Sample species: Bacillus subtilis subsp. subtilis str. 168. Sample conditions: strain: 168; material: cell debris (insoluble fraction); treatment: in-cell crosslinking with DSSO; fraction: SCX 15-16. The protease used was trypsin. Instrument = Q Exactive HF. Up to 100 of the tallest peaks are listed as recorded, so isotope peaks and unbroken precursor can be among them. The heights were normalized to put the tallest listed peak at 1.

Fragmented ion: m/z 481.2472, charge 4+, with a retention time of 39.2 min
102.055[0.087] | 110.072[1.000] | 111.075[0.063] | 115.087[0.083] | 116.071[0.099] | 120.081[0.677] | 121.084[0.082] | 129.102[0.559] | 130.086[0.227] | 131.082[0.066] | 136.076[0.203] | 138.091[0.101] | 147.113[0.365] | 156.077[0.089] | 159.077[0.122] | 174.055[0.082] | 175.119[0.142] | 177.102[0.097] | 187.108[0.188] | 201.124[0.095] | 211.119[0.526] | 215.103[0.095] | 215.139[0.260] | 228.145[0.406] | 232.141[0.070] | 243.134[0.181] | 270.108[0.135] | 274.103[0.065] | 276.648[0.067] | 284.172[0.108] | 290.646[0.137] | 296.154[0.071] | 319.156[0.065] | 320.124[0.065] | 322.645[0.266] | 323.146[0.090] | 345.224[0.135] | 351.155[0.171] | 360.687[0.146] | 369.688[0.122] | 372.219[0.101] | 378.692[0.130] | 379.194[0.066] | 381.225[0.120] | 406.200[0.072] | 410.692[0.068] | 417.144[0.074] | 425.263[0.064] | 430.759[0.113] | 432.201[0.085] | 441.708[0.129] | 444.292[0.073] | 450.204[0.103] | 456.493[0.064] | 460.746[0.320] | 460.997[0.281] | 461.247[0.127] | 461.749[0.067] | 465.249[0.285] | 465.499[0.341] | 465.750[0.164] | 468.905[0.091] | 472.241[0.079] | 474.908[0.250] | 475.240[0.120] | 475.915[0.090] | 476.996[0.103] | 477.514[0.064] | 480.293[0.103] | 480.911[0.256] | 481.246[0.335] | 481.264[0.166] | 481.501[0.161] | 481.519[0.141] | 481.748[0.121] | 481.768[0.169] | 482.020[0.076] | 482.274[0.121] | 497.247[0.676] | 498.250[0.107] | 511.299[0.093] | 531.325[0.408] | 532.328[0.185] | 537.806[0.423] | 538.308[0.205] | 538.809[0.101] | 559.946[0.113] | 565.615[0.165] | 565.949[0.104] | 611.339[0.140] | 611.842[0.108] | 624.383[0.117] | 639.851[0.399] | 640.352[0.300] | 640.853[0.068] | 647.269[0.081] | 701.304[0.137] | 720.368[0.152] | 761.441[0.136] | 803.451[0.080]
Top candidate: ARPGDM[Oxidation]GFDVVHLNLHK - 0.99
Modified residues: oxidation on M6; Elemental formula: C84H132N26O24S; Calculated mass: 1920.9629 Da; Bonds covered: 11 of 16; From protein: Probable glycine dehydrogenase (decarboxylating) subunit 2 (gcvPB, P54377); Protein's organism: Bacillus subtilis; Precursor neutral mass: 1920.960 Da; Residues whose order the peaks leave open: A1-R2, P3-D5, D9-V10, N14-L15
Fragment assignments: 110.072 (H immonium), 111.075 (H immonium M+1), 120.081 (F immonium), 121.084 (F immonium M+1), 129.102 (y1-H2O), 130.086 (y1-NH3), 147.113 (y1), 187.108 (DV-CO internal), 211.119 (b2-NH3), 215.103 (DV internal), 228.145 (b2), 270.108 (PGD internal), 284.172 (y2), 320.124 (GFD internal), 322.645 (b6++), 323.146 (b6++ M+1), 351.155 (b7++), 381.225 (y6++), 417.144 (PGDM[Oxidation] internal), 430.759 (y7++), 465.249 (precursor-CH4SO++++), 465.499 (precursor-CH4SO++++ M+1), 465.750 (precursor-CH4SO++++ M+2), 476.996 (precursor-NH3++++), 481.246 (precursor++++), 481.501 (precursor++++ M+1), 481.748 (precursor++++ M+2), 497.247 (b5), 498.250 (b5 M+1), 511.299 (y4), 537.806 (y9++), 538.308 (y9++ M+1), 538.809 (y9++ M+2), 565.615 (y15+++), 565.949 (y15+++ M+1), 611.339 (y10++), 611.842 (y10++ M+1), 624.383 (y5), 639.851 (y11++), 640.352 (y11++ M+1), 640.853 (y11++ M+2), 701.304 (b7), 761.441 (y6)